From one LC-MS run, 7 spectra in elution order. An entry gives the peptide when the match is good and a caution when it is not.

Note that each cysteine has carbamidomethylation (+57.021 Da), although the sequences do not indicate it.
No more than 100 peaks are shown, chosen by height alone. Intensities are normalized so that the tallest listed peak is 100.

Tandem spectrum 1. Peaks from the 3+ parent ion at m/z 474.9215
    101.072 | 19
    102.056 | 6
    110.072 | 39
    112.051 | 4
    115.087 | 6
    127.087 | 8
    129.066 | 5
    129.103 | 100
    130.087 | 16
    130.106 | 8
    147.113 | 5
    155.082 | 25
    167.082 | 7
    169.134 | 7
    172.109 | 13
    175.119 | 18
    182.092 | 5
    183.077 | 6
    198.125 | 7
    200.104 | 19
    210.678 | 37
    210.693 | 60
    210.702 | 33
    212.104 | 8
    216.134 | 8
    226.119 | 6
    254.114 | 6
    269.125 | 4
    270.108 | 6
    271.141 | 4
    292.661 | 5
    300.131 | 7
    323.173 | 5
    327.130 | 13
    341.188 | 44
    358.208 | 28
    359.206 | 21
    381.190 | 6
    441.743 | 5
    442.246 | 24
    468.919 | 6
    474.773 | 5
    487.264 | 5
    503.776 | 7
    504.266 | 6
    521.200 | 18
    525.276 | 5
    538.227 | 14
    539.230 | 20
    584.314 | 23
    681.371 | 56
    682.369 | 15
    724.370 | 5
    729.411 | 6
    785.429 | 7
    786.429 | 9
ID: QAAQQSKPPQPSR [98%]
PTMs: none
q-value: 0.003
Measured neutral mass: 1421.743 Da
Stretches of unproven order: Q1-A2, Q4-K7, P11-S12
Assignments: 101.072 -> a1 | 172.109 -> a2 | 175.119 -> y1 | 182.092 -> b2-18 | 183.077 -> b2-17 | 200.104 -> b2 | 254.114 -> b3-17 | 271.141 -> b3 | 292.661 -> y5^2 | 323.173 -> internal PPQ | 341.188 -> y6^2 | 359.206 -> y3 | 381.190 -> b4-18 | 468.919 -> p-18^3 | 487.264 -> y4 | 503.776 -> y9-18^2 | 504.266 -> y9-17^2 | 584.314 -> y5 | 681.371 -> y6 | 682.369 -> y6+i | 724.370 -> b7-18

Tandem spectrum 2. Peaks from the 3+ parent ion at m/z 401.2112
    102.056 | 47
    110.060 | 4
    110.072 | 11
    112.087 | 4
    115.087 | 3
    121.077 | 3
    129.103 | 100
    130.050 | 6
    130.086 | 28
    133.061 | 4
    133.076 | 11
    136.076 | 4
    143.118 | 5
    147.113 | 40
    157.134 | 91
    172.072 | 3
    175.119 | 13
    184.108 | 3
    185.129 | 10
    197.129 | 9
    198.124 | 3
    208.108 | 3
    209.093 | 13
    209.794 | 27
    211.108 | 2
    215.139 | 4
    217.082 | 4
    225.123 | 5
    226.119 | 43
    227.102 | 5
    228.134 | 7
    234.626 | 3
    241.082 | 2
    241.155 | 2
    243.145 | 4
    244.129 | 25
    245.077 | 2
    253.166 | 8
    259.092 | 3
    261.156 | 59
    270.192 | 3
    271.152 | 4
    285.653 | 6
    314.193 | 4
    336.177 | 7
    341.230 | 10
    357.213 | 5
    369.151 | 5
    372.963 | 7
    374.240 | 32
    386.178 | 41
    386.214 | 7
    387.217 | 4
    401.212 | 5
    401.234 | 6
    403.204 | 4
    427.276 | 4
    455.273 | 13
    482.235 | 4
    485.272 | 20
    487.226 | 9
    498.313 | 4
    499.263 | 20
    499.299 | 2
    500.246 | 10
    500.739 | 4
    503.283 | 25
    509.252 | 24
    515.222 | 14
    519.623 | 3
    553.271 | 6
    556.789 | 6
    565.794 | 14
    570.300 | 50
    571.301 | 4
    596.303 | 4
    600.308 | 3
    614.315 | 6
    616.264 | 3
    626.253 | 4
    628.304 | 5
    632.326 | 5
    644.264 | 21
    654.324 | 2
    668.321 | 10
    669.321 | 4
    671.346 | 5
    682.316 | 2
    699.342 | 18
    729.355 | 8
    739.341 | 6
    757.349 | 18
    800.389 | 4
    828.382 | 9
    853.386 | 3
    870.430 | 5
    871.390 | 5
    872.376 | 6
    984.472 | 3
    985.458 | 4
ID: CVSGPVVEINK [35%]; alternatively QVLNESEQVR [15%]; alternatively something unlisted [50%]
The evidence is split between these peptides.
Measured neutral mass: 1200.612 Da
Assignments (first sequence): 102.056 -> Imm-E | 129.103 -> y1-18 | 130.086 -> y1-17 | 147.113 -> y1 | 243.145 -> y2-18 | 244.129 -> y2-17 | 261.156 -> y2 | 357.213 -> y3-17 | 374.240 -> y3 | 401.212 -> p^3 | 485.272 -> y4-18 | 503.283 -> y4

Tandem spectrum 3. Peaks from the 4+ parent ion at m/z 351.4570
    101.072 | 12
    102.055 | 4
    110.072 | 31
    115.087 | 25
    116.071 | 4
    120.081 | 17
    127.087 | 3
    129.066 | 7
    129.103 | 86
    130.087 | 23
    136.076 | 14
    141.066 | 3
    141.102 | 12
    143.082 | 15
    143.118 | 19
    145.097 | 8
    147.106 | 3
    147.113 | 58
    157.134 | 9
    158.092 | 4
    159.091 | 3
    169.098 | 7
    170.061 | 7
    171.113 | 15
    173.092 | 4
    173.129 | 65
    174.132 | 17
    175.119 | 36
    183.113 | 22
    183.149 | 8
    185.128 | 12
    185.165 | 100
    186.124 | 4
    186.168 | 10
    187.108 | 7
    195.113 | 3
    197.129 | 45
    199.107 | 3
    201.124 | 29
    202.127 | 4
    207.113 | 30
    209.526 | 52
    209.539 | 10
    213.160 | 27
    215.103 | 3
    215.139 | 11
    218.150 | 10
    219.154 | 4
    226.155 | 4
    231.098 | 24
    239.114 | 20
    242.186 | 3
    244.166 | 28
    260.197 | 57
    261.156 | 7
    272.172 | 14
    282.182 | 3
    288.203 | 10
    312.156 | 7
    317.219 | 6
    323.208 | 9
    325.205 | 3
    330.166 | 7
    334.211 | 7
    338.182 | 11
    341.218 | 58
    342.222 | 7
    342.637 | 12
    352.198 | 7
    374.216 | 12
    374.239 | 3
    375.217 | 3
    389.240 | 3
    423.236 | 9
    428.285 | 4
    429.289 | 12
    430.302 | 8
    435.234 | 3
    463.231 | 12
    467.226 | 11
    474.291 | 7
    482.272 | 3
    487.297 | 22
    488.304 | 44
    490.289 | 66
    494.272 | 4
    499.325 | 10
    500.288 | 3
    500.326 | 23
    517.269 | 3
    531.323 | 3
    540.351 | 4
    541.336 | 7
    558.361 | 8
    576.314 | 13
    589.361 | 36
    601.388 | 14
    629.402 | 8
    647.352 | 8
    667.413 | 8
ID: ELTHLAAPTKPPK [85%]; alternatively something unlisted [15%]
PTMs: none
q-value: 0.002
Measured neutral mass: 1401.799 Da
Stretches of unproven order: E1-A7, P8-K10
Assignments: 102.055 -> a1 | 110.072 -> Imm-H | 129.103 -> y1-18 | 130.087 -> y1-17 | 147.113 -> y1 | 171.113 -> y3^2 | 215.139 -> a2 | 226.155 -> y2-18 | 244.166 -> y2 | 323.208 -> y3-18 | 325.205 -> y6-18^2 | 334.211 -> y6^2 | 341.218 -> y3 | 342.222 -> y3+i | 463.231 -> b4-18 | 576.314 -> b5-18 | 647.352 -> b6-18 | 667.413 -> y6

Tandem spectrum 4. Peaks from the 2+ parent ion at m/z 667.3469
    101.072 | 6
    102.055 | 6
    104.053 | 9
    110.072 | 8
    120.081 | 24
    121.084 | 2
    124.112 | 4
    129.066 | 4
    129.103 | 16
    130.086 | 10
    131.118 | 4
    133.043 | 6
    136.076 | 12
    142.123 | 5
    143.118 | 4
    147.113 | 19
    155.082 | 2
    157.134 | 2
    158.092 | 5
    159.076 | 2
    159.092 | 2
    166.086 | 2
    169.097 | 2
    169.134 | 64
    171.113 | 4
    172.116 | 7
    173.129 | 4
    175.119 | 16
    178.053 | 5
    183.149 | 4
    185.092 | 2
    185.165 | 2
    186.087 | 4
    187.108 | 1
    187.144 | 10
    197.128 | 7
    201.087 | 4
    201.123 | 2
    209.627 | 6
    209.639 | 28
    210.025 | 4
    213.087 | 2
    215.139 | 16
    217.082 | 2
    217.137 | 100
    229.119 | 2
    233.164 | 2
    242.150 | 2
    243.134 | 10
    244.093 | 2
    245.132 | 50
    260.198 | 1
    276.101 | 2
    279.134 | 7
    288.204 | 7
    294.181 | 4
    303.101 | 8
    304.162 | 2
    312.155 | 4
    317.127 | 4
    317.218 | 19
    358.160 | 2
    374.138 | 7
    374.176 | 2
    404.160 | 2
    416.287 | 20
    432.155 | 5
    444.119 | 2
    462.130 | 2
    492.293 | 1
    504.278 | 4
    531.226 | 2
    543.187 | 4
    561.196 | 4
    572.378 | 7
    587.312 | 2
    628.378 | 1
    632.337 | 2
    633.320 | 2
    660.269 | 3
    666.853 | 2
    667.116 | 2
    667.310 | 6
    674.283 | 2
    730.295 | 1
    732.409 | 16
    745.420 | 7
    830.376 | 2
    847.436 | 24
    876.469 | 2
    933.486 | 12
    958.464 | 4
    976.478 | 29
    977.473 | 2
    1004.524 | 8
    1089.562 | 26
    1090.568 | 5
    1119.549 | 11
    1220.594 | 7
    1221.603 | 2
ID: IMIEDCGVVGIK [99%]
PTMs: only the fixed ones
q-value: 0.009
Measured neutral mass: 1332.679 Da
Stretches of unproven order: G7-V8
Assignments: 102.055 -> Imm-E | 104.053 -> Imm-M | 129.103 -> y1-18 | 130.086 -> y1-17 | 133.043 -> Imm-C(cam) | 143.118 -> internal GI-28 | 147.113 -> y1 | 171.113 -> internal GI | 215.139 -> internal IE-28 | 217.137 -> a2 | 243.134 -> internal IE | 245.132 -> b2 | 260.198 -> y2 | 317.127 -> internal CGV | 317.218 -> y3 | 358.160 -> internal IED | 374.176 -> internal MIE | 416.287 -> y4 | 432.155 -> internal DCGV | 462.130 -> internal EDCG | 572.378 -> y6 | 732.409 -> y7 | 847.436 -> y8 | 958.464 -> y9-18 | 976.478 -> y9 | 977.473 -> y9+i | 1089.562 -> y10 | 1090.568 -> y10+i | 1220.594 -> y11 | 1221.603 -> y11+i

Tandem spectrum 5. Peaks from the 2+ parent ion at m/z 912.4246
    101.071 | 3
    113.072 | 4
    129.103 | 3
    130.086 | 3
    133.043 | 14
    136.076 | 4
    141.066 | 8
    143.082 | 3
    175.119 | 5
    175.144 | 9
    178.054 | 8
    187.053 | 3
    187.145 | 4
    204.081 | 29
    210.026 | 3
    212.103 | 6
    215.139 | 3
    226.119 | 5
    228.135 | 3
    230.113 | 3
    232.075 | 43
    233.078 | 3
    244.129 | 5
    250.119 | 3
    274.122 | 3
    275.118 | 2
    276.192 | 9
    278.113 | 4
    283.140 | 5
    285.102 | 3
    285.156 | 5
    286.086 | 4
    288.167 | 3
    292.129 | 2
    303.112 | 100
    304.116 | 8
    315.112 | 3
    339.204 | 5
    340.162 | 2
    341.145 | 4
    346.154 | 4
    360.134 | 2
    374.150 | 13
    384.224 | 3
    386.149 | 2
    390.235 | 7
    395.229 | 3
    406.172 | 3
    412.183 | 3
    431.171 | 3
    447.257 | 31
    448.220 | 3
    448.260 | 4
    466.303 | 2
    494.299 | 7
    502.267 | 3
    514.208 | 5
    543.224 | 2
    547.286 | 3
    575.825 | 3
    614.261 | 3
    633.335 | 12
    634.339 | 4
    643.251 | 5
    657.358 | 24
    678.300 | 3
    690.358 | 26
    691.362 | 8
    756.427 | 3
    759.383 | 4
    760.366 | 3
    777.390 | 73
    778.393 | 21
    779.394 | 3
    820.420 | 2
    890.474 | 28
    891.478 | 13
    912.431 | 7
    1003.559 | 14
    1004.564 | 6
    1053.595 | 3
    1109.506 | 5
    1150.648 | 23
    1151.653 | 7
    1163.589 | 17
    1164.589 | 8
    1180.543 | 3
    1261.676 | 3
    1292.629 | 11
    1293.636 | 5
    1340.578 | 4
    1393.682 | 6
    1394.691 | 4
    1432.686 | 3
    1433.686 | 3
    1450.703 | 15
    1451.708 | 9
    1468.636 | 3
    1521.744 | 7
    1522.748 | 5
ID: unidentified
Measured neutral mass: 1822.835 Da

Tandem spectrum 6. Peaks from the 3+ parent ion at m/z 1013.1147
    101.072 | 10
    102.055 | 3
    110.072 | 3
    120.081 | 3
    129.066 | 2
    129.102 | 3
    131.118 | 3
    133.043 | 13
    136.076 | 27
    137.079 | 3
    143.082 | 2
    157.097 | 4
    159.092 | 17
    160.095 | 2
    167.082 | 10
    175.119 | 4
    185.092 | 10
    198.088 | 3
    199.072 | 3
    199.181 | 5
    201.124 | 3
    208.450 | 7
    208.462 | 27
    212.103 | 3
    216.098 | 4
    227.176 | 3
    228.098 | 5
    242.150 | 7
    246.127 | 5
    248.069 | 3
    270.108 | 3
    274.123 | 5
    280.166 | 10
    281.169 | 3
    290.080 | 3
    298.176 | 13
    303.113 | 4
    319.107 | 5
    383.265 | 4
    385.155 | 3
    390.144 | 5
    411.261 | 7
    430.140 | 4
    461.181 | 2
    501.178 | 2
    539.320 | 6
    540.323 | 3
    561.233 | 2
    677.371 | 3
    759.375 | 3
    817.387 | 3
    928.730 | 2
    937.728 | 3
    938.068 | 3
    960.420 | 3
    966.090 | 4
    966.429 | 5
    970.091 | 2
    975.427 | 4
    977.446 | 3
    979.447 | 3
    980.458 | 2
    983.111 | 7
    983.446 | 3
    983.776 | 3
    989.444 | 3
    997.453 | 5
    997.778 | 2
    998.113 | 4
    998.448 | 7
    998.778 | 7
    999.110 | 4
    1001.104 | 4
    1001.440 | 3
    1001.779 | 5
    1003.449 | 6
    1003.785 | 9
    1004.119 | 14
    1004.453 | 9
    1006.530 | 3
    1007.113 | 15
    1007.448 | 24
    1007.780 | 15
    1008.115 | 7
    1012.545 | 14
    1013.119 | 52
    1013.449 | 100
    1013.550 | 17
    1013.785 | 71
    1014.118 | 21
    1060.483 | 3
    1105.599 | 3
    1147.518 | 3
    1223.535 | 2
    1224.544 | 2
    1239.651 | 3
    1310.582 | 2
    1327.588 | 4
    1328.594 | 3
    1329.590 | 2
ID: not identified
Measured neutral mass: 3036.322 Da

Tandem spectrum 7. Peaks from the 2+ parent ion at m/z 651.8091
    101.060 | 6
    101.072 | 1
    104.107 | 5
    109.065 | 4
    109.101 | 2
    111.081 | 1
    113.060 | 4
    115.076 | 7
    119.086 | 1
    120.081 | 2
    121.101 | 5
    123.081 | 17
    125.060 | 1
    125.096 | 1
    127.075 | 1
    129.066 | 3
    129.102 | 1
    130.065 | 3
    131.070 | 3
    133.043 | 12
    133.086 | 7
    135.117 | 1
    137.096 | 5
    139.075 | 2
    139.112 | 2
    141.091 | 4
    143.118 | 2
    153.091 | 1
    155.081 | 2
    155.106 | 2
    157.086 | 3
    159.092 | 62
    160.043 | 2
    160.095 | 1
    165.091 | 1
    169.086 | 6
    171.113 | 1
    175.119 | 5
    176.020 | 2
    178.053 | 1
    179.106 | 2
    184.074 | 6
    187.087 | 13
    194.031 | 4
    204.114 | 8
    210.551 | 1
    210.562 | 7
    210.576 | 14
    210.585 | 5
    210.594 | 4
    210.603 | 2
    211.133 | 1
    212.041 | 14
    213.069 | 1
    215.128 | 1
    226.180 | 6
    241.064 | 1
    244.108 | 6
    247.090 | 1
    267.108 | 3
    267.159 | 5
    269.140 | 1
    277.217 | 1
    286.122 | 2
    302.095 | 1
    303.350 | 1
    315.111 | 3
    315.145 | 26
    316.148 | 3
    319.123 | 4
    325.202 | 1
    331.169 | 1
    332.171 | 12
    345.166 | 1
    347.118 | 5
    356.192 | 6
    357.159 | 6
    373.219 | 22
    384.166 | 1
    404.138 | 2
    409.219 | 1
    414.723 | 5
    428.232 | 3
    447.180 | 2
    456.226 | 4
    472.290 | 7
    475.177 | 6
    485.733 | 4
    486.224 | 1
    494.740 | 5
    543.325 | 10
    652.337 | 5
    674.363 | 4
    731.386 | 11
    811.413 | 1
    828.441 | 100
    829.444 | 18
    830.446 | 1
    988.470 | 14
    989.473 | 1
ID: no confident match
Measured neutral mass: 1301.604 Da

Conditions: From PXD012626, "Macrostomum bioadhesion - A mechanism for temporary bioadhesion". The sample is from Macrostomum lignano. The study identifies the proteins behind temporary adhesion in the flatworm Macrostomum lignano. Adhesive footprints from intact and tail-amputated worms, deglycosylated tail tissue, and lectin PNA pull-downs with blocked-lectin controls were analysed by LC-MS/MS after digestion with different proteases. Enzyme: trypsin. How were the spectra acquired? On Q Exactive, using HCD.